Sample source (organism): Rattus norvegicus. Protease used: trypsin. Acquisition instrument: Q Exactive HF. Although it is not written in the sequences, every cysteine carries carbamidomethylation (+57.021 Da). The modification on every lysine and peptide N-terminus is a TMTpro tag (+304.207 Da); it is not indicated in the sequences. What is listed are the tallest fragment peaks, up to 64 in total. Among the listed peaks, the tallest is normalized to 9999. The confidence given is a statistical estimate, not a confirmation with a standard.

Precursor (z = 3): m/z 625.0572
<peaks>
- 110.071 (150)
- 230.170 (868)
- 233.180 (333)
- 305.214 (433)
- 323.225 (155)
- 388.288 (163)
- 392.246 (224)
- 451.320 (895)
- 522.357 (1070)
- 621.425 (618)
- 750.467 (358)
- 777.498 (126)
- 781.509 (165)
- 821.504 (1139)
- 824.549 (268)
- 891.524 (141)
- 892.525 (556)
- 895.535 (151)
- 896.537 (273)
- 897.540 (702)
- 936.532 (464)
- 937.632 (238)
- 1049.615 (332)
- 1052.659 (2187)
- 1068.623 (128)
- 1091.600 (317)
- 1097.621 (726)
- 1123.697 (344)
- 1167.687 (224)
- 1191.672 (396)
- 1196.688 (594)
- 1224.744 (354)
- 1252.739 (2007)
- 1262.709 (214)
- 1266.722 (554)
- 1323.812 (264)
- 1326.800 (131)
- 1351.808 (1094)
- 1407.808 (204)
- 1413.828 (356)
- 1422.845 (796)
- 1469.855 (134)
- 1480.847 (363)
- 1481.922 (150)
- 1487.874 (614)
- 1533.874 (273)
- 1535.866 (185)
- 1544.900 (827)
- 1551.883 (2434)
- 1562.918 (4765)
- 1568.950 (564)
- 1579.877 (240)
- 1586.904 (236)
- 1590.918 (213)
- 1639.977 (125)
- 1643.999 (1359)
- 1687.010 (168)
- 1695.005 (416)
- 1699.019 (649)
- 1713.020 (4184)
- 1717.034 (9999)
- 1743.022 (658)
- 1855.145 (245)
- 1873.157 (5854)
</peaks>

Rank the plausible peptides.
SKLDAEVAK, high

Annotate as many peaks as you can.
[(451.32, "y1"), (522.36, "y2"), (621.43, "y3"), (750.47, "y4"), (821.50, "y5"), (936.53, "y6"), (1049.62, "y7"), (1481.92, "y8"), (392.25, "b1"), (824.55, "b2"), (937.63, "b3"), (1052.66, "b4"), (1123.70, "b5"), (1252.74, "b6"), (1351.81, "b7"), (1422.85, "b8"), (1224.74, "a6"), (1323.81, "a7"), (1873.16, "p"), (305.21, "intact tag")]

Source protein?
Catenin alpha-2 (Ctnna2, A0ABK0LFY4), residues 708 to 716.

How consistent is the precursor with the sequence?
The theoretical value, m/z 625.0573, yields a relative error of -0.2 ppm.

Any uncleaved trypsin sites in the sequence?
1, located after K2.